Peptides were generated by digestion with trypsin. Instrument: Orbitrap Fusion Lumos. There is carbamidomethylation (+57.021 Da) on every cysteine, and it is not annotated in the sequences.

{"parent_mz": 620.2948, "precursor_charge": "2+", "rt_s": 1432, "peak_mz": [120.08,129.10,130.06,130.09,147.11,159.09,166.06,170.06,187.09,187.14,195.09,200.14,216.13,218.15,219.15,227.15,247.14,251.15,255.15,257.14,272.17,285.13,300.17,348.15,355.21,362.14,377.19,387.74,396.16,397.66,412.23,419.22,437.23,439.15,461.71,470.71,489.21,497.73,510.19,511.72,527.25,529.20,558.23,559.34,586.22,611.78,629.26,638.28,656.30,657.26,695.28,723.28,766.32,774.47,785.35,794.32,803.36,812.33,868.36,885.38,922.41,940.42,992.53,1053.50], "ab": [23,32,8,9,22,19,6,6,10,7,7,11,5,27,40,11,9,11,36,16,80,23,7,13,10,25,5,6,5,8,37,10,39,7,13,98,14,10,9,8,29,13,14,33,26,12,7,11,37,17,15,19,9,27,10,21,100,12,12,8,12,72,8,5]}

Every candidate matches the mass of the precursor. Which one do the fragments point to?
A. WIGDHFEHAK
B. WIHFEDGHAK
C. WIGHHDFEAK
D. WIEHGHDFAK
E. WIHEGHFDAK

B
b and y ions matched in the spectrum: 10 for A, 14 for B, 8 for C, 8 for D and 10 for E.

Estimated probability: 0.99
Interpreted peaks:
ion	m/z
immonium F	120.08
y1-H2O	129.10
y1-NH3	130.09
y1	147.11
immonium W	159.09
internal GH	195.09
y2	218.15
internal IH	251.15
internal HF-CO	257.14
a2	272.17
internal HF	285.13
b2	300.17
y3	355.21
y4	412.23
b3-H2O	419.22
b3	437.23
internal EDGH	439.15
y8-H2O 2+	461.71
y8 2+	470.71
b8 2+	511.72
y5	527.25
internal HFED	529.20
prec-NH3 2+	611.78
y6-H2O	638.28
y6	656.30
y7-H2O	785.35
y7	803.36
b7	885.38
y8-H2O	922.41
y8	940.42
y9	1053.50